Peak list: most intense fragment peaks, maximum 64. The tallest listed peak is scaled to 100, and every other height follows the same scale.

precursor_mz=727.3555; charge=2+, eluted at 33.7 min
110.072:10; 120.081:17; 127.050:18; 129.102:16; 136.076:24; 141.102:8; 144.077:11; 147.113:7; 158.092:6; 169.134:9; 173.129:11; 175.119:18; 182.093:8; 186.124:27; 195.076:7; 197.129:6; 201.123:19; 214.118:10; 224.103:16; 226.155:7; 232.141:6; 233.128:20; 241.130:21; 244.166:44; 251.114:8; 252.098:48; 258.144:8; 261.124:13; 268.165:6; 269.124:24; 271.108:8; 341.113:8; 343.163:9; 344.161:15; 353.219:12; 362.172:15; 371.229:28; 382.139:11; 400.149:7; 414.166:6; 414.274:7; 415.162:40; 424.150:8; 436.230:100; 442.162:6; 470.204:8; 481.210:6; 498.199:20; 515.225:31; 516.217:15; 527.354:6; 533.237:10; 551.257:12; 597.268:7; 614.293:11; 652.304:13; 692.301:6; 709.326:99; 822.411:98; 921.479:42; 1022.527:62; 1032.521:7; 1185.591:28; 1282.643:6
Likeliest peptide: [+57.0215]-NPYTVLGTDGFGR
Est. probability: 75%
Explained peaks: 175.119 (y1); 232.141 (y2); 436.230 (y4); 551.257 (y5); 652.304 (y6); 709.326 (y7); 822.411 (y8); 921.479 (y9); 1022.527 (y10); 1185.591 (y11); 1282.643 (y12); 269.124 (b2); 533.237 (b4); 158.092 (y1-NH3); 692.301 (y7-NH3); 251.114 (b2-H2O); 252.098 (b2-NH3); 415.162 (b3-NH3); 515.225 (b4-H2O); 614.293 (b5-H2O); 144.077 (a1); 241.130 (a2); 173.129 (internal TV-CO); 201.123 (internal TV); 233.128 (internal PY-CO); 261.124 (internal PY); 344.161 (internal PYT-H2O); 362.172 (internal PYT); 371.229 (internal TVLG); 120.081 (imm F); 136.076 (imm Y)

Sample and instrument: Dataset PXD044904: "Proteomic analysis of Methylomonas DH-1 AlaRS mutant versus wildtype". Organism(s): Methylomonas sp. Conditions of this sample: strain: DH-1; material: cells; medium: nitrate mineral salts medium with 20% methane. Enzymatic digestion was performed using trypsin. Measured on Q Exactive Plus (HCD).